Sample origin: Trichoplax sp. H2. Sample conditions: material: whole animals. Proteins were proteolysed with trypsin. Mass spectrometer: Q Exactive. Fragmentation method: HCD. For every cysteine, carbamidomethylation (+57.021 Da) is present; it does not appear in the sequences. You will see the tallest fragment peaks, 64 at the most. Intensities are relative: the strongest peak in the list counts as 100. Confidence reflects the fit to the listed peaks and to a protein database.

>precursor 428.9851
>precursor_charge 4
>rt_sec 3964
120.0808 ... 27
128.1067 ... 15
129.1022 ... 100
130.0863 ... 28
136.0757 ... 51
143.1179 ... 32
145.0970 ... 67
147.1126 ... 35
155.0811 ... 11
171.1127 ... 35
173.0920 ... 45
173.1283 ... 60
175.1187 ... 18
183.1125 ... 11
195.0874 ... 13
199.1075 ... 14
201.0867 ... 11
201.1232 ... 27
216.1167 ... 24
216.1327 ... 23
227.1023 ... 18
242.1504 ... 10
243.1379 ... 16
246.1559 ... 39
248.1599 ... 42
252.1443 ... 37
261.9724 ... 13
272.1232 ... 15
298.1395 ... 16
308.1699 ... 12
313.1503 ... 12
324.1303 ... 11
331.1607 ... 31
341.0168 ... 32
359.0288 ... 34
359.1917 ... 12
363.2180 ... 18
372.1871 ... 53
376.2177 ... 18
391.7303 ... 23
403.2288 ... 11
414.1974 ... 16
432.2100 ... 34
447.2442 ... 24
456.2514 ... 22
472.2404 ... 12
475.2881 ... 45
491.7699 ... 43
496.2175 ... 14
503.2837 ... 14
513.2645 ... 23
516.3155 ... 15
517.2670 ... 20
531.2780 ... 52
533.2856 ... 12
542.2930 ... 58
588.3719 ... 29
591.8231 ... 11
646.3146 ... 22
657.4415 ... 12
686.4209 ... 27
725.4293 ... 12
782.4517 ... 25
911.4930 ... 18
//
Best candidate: SKDTVVTAEGHIVQTK [99%]
Chemical formula: C73H125N21O26
Source protein: Death domain-containing protein (TRIADDRAFT_24276, B3RVS2)
Position in protein: 636-651
Neutral mass: 1711.911 Da
Residues the ladder does not order: S1-K2
Annotation:
m/z 147.1126: y(1)
m/z 248.1599: y(2)
m/z 376.2177: y(3)
m/z 475.2881: y(4)
m/z 588.3719: y(5)
m/z 725.4293: y(6)
m/z 363.2180: y(6)++
m/z 782.4517: y(7)
m/z 391.7303: y(7)++
m/z 911.4930: y(8)
m/z 456.2514: y(8)++
m/z 491.7699: y(9)++
m/z 542.2930: y(10)++
m/z 591.8231: y(11)++
m/z 216.1327: b(2)
m/z 331.1607: b(3)
m/z 432.2100: b(4)
m/z 531.2780: b(5)
m/z 129.1022: y(1)-H2O
m/z 130.0863: y(1)-NH3
m/z 359.1917: y(3)-NH3
m/z 447.2442: y(8)-H2O++
m/z 533.2856: y(10)-H2O++
m/z 199.1075: b(2)-NH3
m/z 313.1503: b(3)-H2O
m/z 414.1974: b(4)-H2O
m/z 513.2645: b(5)-H2O
m/z 503.2837: a(5)
m/z 145.0970: internal TA-CO
m/z 155.0811: internal TA-H2O
m/z 173.0920: internal TA
m/z 173.1283: internal TV-CO
m/z 183.1125: internal TV-H2O
m/z 195.0874: internal GH
m/z 201.0867: internal AE
m/z 201.1232: internal TV
m/z 308.1699: internal GHI
m/z 324.1303: internal EGH
Likely co-fragmented peptide: VAAVLANAK/2 at m/z 428.77, with b(2) 171.1127, b(3) 242.1504, y(4) 403.2288, y(5) 516.3155, y(7) 686.4209